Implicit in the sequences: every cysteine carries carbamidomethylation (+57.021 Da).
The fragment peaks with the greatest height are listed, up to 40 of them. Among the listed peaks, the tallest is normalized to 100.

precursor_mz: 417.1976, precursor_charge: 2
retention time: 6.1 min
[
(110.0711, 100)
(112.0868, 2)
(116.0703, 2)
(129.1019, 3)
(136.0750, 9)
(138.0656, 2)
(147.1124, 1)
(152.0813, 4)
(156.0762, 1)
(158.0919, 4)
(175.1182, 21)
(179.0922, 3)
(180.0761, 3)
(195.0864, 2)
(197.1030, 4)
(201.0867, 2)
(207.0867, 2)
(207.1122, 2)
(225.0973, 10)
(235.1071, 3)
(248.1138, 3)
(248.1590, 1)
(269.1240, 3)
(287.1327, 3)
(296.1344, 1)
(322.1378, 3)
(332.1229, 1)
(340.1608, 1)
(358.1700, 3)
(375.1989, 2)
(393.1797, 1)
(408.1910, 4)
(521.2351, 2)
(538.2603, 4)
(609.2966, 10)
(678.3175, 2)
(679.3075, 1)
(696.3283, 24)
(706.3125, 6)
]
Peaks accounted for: 110.0711 [imm. H], 696.3283 [y6+], 175.1182 [y1+], 225.0973 [b2+], 609.2966 [y5+], 136.0750 [imm. Y], 197.1030 [a2+], 158.0919 [y1-NH3+], 408.1910 [prec-H2O++], 538.2603 [y4+], 358.1700 [y3-NH3+], 287.1327 [y2-NH3+], 235.1071 [internal AY], 322.1378 [internal SAY], 201.0867 [internal AE], 207.1122 [internal AY-CO], 375.1989 [y3+], 678.3175 [y6-H2O+], 521.2351 [y4-NH3+], 207.0867 [b2-H2O+], 112.0868 [imm. R-NH3], 296.1344 [b3+], 679.3075 [y6-NH3+]
Top hit: HSAYAER
Match probability: 0.99
Formula: C35H52N12O12 | Calculated monoisotopic mass: 832.3828 Da | Explained intensity: 85% | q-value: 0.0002 | Measured neutral mass: 832.381 Da

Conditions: Proteins were subjected to digestion with trypsin. Run on Q Exactive HF, fragmented with HCD.